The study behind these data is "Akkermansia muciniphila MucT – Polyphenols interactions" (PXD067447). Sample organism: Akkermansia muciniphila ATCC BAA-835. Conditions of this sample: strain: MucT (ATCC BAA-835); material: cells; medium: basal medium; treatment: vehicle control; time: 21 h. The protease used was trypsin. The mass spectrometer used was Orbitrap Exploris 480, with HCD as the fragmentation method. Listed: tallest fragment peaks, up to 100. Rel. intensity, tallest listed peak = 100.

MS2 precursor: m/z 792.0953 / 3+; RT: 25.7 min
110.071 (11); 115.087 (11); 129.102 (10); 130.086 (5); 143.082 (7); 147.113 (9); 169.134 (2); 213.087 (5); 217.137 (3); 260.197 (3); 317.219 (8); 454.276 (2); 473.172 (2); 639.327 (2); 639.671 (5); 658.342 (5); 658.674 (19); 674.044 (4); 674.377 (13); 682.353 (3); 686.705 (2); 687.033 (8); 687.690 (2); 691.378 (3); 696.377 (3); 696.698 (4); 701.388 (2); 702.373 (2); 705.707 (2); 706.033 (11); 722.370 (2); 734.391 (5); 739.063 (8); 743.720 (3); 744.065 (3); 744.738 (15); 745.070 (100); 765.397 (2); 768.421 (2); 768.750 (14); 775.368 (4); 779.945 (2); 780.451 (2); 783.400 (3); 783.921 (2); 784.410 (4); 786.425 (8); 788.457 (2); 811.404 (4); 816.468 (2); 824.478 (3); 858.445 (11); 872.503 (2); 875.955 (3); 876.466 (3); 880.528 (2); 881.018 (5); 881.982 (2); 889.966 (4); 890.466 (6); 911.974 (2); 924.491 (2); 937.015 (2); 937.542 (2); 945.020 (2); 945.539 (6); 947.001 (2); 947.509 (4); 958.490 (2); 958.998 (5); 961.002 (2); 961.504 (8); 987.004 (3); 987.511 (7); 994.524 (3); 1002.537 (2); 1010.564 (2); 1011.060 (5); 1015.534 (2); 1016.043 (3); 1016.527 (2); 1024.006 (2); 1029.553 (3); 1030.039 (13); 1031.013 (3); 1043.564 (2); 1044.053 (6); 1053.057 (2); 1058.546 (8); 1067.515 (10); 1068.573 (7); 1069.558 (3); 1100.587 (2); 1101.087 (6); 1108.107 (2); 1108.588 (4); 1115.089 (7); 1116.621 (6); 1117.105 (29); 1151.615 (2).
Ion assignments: 110.071 is imm. H, 115.087 is a(2), 129.102 is y(1)-H2O, 130.086 is y(1)-NH3, 143.082 is b(2), 147.113 is y(1), 260.197 is y(2), 317.219 is y(3), 454.276 is y(4), 682.353 is b(13)-NH3 2+, 744.738 is y(21) 3+, 779.945 is y(15)-NH3 2+, 780.451 is y(15)-NH3 2+ 13C, 786.425 is parent-NH3 3+, 788.457 is y(15) 2+, 875.955 is b(17) 2+, 880.528 is y(17) 2+, 961.002 is b(19) 2+, 994.524 is y(10), 1010.564 is y(19) 2+
ID: AAPDMELAGIVRRPGSEAVHGIK (prob. 0.90)
Mods: none | Molecular formula: C102H172N32O31S | Theoretical neutral mass: 2373.2587 Da | Intensity explained: 19% | Bonds covered: 10 of 22 | Source protein: Meso-diaminopimelate D-dehydrogenase (Amuc_0581, B2UPE1) | Protein's organism: Akkermansia muciniphila | Neutral mass: 2373.264 Da